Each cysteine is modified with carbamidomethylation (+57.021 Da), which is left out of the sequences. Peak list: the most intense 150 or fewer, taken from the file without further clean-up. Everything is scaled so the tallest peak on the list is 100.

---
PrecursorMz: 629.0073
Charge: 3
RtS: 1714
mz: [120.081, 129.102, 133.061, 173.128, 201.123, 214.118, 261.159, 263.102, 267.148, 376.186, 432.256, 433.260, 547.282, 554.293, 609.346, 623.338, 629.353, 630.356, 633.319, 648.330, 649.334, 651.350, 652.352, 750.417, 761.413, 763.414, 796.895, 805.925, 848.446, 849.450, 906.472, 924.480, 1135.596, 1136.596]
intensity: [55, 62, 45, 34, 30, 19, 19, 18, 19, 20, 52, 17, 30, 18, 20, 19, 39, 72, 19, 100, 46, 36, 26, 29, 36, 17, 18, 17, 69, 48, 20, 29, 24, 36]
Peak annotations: 120.08 -> immonium F, 129.10 -> y1-H2O, 173.13 -> int(SL-CO), 201.12 -> int(SL), 261.16 -> int(FL), 263.10 -> int(FD), 376.19 -> int(DFL), 432.26 -> y3, 433.26 -> y3 iso1, 547.28 -> y4, 554.29 -> b10-NH3++, 648.33 -> y5, 649.33 -> y5 iso1, 651.35 -> b5, 652.35 -> b5 iso1, 750.42 -> b6, 761.41 -> y6, 848.45 -> y7, 849.45 -> y7 iso1, 906.47 -> b8-H2O, 924.48 -> b8, 1135.60 -> y10
Candidate: KFDFLVSSLSITDERK [0.85]; or KFDFIVSSLSITDERK [0.15]
Mass alone cannot separate the I and L versions.
Elemental formula: C85H137N21O27 | Calculated monoisotopic mass: 1883.9993 Da | Share of listed intensity explained: 71% | Residues the ladder does not order: K1-L5, E14-K16

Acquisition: Conditions of this sample: material: biological traces on historical clothing; extract: SDS-PAGE single band, trypsin digest. The sample was digested using trypsin. The spectra were recorded on Orbitrap Astral.